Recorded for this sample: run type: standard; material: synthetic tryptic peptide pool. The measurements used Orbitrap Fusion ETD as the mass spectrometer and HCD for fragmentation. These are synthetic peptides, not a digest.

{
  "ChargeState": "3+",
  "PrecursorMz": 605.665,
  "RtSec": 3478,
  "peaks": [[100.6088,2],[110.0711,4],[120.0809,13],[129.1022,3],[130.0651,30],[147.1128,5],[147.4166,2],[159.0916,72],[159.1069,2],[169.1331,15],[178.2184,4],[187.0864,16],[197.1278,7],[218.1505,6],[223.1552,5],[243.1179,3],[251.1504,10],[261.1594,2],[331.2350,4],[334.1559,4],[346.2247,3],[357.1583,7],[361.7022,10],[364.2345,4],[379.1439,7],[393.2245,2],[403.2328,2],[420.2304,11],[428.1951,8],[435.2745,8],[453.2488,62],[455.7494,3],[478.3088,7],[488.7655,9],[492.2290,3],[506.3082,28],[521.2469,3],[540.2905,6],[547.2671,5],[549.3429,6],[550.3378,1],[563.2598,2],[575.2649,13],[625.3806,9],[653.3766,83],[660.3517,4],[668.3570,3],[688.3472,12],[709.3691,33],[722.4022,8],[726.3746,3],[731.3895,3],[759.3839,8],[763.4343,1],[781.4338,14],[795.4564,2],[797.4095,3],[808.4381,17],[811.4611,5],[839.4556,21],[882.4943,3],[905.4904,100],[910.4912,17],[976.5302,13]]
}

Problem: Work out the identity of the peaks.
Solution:
147.1128: y1 +K
218.1505: y2 +A
331.2350: y3 +L
549.3429: y5 +AF
709.3691: y6 +C[Carbamidomethyl]
808.4381: y7 +V
905.4904: y8 +P
453.2488: y8++
976.5302: y9 +A
488.7655: y9++
726.3746: y13++
251.1504: b2 +HL
364.2345: b3 +I
435.2745: b4 +A
506.3082: b5 +A
653.3766: b6 +F
839.4556: b7 +W
420.2304: b7++
910.4912: b8 +A
455.7494: b8++
129.1022: y1-H2O
346.2247: b3-H2O
223.1552: a2
478.3088: a5
625.3806: a6
811.4611: a7
882.4943: a8
169.1331: internal PV-CO
197.1278: internal PV
261.1594: internal FL
334.1559: internal FW
357.1583: internal PVC[Carbamidomethyl]
379.1439: internal C[Carbamidomethyl]AF
403.2328: internal IAAF
428.1951: internal APVC[Carbamidomethyl]
492.2290: internal C[Carbamidomethyl]AFL
575.2649: internal PVC[Carbamidomethyl]AF
688.3472: internal PVC[Carbamidomethyl]AFL
110.0711: imm H
120.0809: imm F
159.0916: imm W
550.3378: y5 isotope

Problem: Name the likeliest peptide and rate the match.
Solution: HLIAAFWAPVC[Carbamidomethyl]AFLAK
Certainty: 0.99

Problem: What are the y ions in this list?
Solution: y1, y2, y3, y5, y6, y7, y8, y9 and y13.

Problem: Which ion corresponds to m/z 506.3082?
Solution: The ion at m/z 506.3082 is b5, corresponding to the first 5 residues (HLIAA), charge 1+.